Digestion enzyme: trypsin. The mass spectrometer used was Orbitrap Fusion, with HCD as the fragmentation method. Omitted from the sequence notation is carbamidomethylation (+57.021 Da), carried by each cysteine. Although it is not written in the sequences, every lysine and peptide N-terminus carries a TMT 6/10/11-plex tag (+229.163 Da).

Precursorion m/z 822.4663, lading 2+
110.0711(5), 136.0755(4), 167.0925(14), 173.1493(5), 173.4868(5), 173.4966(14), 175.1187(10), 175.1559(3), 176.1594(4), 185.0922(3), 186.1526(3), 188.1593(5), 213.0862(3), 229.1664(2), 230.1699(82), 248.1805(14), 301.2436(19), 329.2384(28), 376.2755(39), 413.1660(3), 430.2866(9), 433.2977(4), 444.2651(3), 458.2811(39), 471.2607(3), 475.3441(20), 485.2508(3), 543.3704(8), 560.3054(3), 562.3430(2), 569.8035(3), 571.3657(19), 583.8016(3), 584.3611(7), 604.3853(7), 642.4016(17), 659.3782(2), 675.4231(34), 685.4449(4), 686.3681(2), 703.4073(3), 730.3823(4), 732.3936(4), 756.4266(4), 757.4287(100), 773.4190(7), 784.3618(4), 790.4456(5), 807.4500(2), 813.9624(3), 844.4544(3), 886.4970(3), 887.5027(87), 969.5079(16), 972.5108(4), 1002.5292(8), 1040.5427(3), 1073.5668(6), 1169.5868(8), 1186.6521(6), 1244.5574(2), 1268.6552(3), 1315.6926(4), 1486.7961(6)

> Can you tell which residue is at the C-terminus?
Lysine (K).

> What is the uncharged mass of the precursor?
1642.918 Da, which is the difference m/z − 1.00728 multiplied by 2.

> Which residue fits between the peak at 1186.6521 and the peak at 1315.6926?
The gap comes to 129.0405. The residue that fits is glutamate (E), residue mass 129.0426.

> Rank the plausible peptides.
1) VELADPDAEVK, 0.99

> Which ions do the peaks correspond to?
int DP-CO (185.0922) | int DP (213.0862) | tag ion (230.1699) | a1 (301.2436) | b1 (329.2384) | y1 (376.2755) | int PDAE (413.1660) | a2 (430.2866) | b2 (458.2811) | y2 (475.3441) | a3 (543.3704) | b3 (571.3657) | y3 (604.3853) | b4 (642.4016) | y4 (675.4231) | b5 (757.4287) | y5-NH3 (773.4190) | y5 (790.4456) | y6 (887.5027) | b7 (969.5079) | y7 (1002.5292) | b8 (1040.5427) | y8 (1073.5668) | b9 (1169.5868) | y9 (1186.6521) | b10 (1268.6552) | y10 (1315.6926)